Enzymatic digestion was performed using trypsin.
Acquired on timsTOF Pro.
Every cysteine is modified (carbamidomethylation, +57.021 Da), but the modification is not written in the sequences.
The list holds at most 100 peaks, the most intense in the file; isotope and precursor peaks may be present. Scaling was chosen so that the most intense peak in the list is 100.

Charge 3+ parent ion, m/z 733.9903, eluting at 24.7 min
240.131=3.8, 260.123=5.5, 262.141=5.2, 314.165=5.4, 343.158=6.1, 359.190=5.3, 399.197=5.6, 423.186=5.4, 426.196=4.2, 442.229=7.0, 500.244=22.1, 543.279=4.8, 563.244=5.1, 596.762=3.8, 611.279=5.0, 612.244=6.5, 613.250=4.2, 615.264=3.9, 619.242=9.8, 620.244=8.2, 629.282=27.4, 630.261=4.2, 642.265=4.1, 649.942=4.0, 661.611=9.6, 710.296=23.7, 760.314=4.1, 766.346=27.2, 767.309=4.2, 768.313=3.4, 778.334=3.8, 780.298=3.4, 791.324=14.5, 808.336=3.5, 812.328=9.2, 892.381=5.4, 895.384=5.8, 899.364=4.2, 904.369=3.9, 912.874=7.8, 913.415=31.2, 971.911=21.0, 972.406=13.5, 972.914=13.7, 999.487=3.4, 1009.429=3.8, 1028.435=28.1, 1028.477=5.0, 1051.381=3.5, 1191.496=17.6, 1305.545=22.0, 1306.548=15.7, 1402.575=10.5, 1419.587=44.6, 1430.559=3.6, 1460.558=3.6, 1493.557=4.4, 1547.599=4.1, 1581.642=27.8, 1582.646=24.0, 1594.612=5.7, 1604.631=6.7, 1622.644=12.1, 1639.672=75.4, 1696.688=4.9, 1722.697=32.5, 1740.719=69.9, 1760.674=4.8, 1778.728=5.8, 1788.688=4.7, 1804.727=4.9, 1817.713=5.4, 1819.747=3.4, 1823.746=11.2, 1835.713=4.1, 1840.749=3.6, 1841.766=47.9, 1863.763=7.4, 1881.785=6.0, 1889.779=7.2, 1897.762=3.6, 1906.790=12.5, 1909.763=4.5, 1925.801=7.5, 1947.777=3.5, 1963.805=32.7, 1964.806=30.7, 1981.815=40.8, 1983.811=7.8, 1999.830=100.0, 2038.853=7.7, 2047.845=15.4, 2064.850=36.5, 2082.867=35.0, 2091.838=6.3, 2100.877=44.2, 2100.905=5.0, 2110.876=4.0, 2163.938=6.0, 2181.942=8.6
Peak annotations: 262.14 [y2]; 399.20 [y3]; 500.24 [y4]; 629.28 [y5]; 766.35 [y6]; 913.42 [y7]; 1028.44 [y8]; 1191.50 [y9]; 1305.55 [y10]; 1419.59 [y11]; 710.30 [y11++]; 1639.67 [y13]; 1740.72 [y14]; 1841.77 [y15]; 971.91 [y16++]; 1999.83 [y17]; 2100.88 [y18]; 359.19 [b4]; 611.28 [y5-H2O]; 1402.58 [y11-NH3]; 1622.64 [y13-NH3]; 1722.70 [y14-H2O]; 1823.75 [y15-H2O]; 912.87 [y15-NH3++]; 1925.80 [y16-NH3]; 1981.82 [y17-H2O]; 2082.87 [y18-H2O]; 240.13 [b3-H2O]; 442.23 [b5-H2O]; 543.28 [b6-H2O]; 892.38 [b16-H2O++]; 260.12 [internal TGT]; 423.19 [internal TTGY]; 972.41 [y16++ iso1]; 972.91 [y16++ iso2]; 1306.55 [y10 iso1]
Best candidate: VTGTTTGYNNYDFHETHDK
Chance of being right: 99%
Elemental formula: C95H134N26O35
Cleavages seen: 16 of 18
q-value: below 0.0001